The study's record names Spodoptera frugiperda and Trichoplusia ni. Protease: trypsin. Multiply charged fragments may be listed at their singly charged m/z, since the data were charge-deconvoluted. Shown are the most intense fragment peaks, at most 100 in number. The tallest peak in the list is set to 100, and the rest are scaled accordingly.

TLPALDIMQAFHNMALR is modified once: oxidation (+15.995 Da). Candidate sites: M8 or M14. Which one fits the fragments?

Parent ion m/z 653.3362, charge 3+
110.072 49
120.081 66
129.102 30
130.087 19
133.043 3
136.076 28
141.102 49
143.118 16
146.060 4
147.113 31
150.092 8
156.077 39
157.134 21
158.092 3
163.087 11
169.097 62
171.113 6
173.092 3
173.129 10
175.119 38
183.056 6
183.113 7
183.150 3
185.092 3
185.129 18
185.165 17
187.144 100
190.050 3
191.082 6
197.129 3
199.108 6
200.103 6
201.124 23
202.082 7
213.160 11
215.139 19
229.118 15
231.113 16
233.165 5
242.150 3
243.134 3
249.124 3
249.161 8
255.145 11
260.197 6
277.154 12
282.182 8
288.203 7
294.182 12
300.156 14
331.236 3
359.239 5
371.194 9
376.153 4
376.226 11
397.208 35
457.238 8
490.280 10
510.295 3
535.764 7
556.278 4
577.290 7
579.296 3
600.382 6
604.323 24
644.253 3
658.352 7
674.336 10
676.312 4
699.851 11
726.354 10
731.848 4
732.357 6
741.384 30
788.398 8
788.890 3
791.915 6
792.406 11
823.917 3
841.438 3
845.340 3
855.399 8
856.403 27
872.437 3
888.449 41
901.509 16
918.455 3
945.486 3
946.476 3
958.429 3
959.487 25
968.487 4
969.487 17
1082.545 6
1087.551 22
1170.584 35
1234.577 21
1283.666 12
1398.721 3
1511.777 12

The ions y6 at 741.384, y7 at 888.449 and y8 at 959.487 fit M8 and not M14. TLPALDIM[+15.9949]QAFHNMALR, with M8 as the site.

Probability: 99%
What each peak is:
187.144 → a2
120.081 → imm. F
110.072 → imm. H
888.449 → y7
175.119 → y1
1170.584 → y10-CH4SO
397.208 → internal-PALD
741.384 → y6
959.487 → y8
604.323 → y5
1087.551 → y9
1234.577 → y10
215.139 → b2
300.156 → internal-ALD
1283.666 → y11-CH4SO
294.182 → b3-H2O
1511.777 → y13-CH4SO
699.851 → y12-CH4SO^2
726.354 → b13-NH3^2
674.336 → y11^2
490.280 → y4
371.194 → y6^2
282.182 → internal-LPA
788.398 → y13^2
535.764 → y9-NH3^2
288.203 → y2
791.915 → y14-CH4SO^2
359.239 → y3
731.848 → y12^2
376.153 → internal-DIM[+15.9949]
158.092 → y1-NH3
197.129 → b2-H2O
510.295 → internal-PALDI
823.917 → y14^2
872.437 → y15^2